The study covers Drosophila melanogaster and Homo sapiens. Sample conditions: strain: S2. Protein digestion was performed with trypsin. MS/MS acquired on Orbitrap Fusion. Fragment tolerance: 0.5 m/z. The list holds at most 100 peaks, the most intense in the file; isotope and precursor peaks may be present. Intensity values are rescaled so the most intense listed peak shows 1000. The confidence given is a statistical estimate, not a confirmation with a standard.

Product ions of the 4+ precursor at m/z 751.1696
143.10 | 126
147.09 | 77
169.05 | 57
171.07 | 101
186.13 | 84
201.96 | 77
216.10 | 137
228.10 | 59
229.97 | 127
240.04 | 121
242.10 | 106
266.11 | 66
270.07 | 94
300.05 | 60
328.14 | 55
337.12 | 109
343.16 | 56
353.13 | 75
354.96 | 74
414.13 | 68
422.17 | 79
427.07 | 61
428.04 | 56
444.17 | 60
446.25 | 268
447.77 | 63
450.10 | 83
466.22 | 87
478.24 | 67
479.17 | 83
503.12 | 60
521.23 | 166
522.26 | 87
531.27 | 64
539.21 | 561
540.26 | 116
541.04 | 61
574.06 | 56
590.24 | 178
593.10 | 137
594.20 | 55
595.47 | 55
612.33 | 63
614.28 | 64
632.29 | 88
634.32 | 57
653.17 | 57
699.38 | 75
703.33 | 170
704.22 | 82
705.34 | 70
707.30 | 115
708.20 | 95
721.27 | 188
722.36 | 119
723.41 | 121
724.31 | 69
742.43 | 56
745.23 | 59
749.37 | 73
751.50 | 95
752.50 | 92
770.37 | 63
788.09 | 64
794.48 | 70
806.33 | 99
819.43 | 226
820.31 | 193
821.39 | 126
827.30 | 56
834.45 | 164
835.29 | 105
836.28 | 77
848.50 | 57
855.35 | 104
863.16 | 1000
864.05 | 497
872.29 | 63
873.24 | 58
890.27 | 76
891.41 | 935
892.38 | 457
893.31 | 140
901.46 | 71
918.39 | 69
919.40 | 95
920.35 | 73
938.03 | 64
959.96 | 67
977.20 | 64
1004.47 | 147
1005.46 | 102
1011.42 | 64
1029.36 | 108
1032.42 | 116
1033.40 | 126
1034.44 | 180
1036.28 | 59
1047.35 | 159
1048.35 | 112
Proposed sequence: AVAAMTSSSLAGMVPPAALASILPAALPVAPR (90%)
Modified residues: none | Formula: C134H229N35O38S2 | Precursor mass error: -0.4 ppm | Bonds covered: 14 of 31 | From protein: LD24714p (Prp40, Q9VQK5) | Protein's organism: Drosophila melanogaster | Measured neutral mass: 3000.649 Da | Stretches of unproven order: A1-V2, A4-M5, T6-S7, A11-G12, M13-V14, P15-I22, A26-L27, P28-V29, A30-R32
Labelled peaks: a2 (143.10); b2 (171.07); b3 (242.10); y5++ (270.07); y3 (343.16); b5 (444.17); y9++ (446.25); y5-H2O (521.23); y5 (539.21); y5 isotope (540.26); b7-H2O (614.28); b7 (632.29); y6-H2O (634.32); y7 (723.41); y7 isotope (724.31); y8 (794.48); b9 (806.33); y18++ (863.16); y9 (891.41); y9 isotope (892.38); b10 (919.40); y10 (1004.47); y10 isotope (1005.46); b12-H2O (1029.36); b12 (1047.35); b12 isotope (1048.35)